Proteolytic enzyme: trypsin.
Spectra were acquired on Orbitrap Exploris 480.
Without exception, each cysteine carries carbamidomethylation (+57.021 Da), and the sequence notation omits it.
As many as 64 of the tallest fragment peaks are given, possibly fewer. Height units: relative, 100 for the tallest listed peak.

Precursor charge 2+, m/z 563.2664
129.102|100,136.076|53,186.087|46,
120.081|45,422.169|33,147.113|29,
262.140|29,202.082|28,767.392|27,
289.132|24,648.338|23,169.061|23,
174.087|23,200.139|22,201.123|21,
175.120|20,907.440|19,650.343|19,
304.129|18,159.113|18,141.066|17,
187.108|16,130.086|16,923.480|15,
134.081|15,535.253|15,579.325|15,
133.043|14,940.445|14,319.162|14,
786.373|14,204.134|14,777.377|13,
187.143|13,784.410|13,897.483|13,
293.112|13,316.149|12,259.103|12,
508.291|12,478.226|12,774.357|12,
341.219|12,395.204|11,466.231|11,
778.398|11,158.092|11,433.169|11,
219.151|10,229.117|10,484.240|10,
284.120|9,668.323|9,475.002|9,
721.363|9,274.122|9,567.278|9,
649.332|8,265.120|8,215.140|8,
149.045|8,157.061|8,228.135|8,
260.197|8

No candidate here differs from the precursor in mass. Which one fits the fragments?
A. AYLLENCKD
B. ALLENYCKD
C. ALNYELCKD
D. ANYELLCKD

D

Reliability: firm, 99%
Peaks accounted for: 133.043 = immonium C(cam); 136.076 = immonium Y; 158.092 = a2; 169.061 = b2-NH3; 186.087 = b2; 262.140 = y2; 422.169 = y3; 535.253 = y4; 648.338 = y5; 777.377 = y6; 940.445 = y7